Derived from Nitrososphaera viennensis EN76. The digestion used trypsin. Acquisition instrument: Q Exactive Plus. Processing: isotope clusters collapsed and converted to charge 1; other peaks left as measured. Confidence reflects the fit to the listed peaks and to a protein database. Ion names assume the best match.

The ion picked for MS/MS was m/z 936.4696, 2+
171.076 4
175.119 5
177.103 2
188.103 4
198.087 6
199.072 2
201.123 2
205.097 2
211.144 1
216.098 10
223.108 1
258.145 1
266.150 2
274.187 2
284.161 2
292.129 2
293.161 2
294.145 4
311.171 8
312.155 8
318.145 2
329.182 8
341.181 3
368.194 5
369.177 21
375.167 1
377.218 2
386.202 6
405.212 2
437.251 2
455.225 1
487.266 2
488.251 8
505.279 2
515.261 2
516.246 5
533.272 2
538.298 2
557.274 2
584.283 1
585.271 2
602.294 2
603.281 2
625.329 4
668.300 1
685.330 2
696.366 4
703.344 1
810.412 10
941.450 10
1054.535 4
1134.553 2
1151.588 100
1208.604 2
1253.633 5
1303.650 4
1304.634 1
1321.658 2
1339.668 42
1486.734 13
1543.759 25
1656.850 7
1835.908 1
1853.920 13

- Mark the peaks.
  - y1 +R, 175.12
- y2 +V, 274.19
- y3 +Y, 437.25
- y4 +T, 538.30
- y5 +S, 625.33
- y6 +A, 696.37
- y7 +N, 810.41
- y8 +M, 941.45
- y9 +L, 1054.54
- y10 +P, 1151.59
- y12 +ST, 1339.67
- y13 +F, 1486.73
- y14 +G, 1543.76
- y15 +L, 1656.85
- b2 +QS, 216.10
- b3 +L, 329.18
- b4 +G, 386.20
- b5 +F, 533.27
- y10-NH3, 1134.55
- y12-H2O, 1321.66
- b2-H2O, 198.09
- b2-NH3, 199.07
- b3-H2O, 311.17
- b3-NH3, 312.16
- b4-H2O, 368.19
- b4-NH3, 369.18
- b5-H2O, 515.26
- b5-NH3, 516.25
- b6-H2O, 602.29
- b6-NH3, 603.28
- b7-H2O, 703.34
- a2, 188.10
- a5, 505.28
- internal GF-CO, 177.10
- internal SL, 201.12
- internal GF, 205.10
- internal PL, 211.14
- internal SLG, 258.15
- internal GFS, 292.13
- internal SLGF, 405.21

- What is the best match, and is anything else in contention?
  QSLGFSTPLMNASTYVR
Confidence: almost certain
Next best: none

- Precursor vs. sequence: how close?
  Since the calculated m/z is 936.4696, the error works out to 0.0 ppm.

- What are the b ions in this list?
  b2, b3, b4 and b5.

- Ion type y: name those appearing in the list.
  y1, y2, y3, y4, y5, y6, y7, y8, y9, y10, y12, y13, y14 and y15.